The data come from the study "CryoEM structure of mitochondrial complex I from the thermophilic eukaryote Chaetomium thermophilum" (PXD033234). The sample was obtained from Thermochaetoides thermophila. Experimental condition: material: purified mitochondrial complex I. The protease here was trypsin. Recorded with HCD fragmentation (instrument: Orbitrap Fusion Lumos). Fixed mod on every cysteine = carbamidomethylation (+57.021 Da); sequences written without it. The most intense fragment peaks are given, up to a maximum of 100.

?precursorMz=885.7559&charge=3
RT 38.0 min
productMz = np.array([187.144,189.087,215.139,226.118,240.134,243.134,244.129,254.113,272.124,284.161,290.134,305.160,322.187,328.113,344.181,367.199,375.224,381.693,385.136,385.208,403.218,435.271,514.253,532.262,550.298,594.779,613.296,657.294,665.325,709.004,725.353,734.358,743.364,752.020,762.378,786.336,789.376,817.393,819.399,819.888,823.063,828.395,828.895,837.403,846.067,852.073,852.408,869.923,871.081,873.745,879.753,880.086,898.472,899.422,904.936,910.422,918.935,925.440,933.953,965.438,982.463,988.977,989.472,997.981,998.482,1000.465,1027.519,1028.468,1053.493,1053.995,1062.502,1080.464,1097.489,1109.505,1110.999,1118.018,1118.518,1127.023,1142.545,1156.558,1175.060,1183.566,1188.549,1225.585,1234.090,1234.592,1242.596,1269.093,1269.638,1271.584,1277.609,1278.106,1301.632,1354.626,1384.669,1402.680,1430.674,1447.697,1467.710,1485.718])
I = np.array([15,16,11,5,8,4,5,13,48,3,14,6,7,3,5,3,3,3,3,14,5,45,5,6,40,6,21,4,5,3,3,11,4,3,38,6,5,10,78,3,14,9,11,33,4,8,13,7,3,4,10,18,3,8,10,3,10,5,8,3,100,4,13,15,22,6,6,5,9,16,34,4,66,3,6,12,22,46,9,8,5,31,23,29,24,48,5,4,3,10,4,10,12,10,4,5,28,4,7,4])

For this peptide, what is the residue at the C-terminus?
Arginine, written R.

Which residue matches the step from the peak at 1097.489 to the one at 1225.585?
gap=128.096; residue=lysine (K); residue mass=128.095

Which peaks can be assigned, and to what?
322.187 -> y_2 +FR, 435.271 -> y_3 +I, 550.298 -> y_4 +D, 665.325 -> y_5 +D, 762.378 -> y_6 +P, 381.693 -> y_6^2+, 819.399 -> y_7 +G, 982.463 -> y_8 +Y, 1097.489 -> y_9 +D, 1225.585 -> y_10 +K, 613.296 -> y_10^2+, 1354.626 -> y_11 +E, 1467.710 -> y_12 +L, 734.358 -> y_12^2+, 869.923 -> y_14^2+ +RD, 933.953 -> y_15^2+ +Q, 997.981 -> y_16^2+ +Q, 1062.502 -> y_17^2+ +E, 1127.023 -> y_18^2+ +E, 1183.566 -> y_19^2+ +L, 789.376 -> y_19^3+, 1234.090 -> y_20^2+ +T, 823.063 -> y_20^3+, 1277.609 -> y_21^2+ +S, 852.073 -> y_21^3+, 189.087 -> b_2 +TS, 290.134 -> b_3 +T, 403.218 -> b_4 +L, 532.262 -> b_5 +E, 1188.549 -> b_10, 594.779 -> b_10^2+, 1301.632 -> b_11 +L, 1430.674 -> b_12 +E, 837.403 -> b_14^2+ +KD, 918.935 -> b_15^2+ +Y, 1053.493 -> b_18^2+ +GPD, 1110.999 -> b_19^2+ +D, 305.160 -> y_2-NH3, 965.438 -> y_8-NH3, 1080.464 -> y_9-NH3, 725.353 -> y_12-H2O^2+, 925.440 -> y_15-NH3^2+, 988.977 -> y_16-H2O^2+, 989.472 -> y_16-NH3^2+, 1053.995 -> y_17-NH3^2+, 1118.018 -> y_18-H2O^2+, 1118.518 -> y_18-NH3^2+, 1175.060 -> y_19-NH3^2+, 1269.093 -> y_21-NH3^2+, 272.124 -> b_3-H2O, 385.208 -> b_4-H2O, 514.253 -> b_5-H2O, 828.395 -> b_14-H2O^2+, 828.895 -> b_14-NH3^2+, 910.422 -> b_15-NH3^2+, 375.224 -> a_4, 1402.680 -> a_12, 879.753 -> precursor-H2O^3+, 880.086 -> precursor-NH3^3+, 187.144 -> TL-CO internal, 215.139 -> TL internal, 243.134 -> LE internal, 244.129 -> KD internal, 328.113 -> PDD internal, 344.181 -> TLE internal, 385.136 -> GPDD internal, 852.408 -> y_21^3+ 13C, 998.482 -> y_16^2+ 13C, 1234.592 -> y_20^2+ 13C, 1278.106 -> y_21^2+ 13C

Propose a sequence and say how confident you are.
1. TSTLEEQQRDLEKDYGPDDIFR: confident, 99%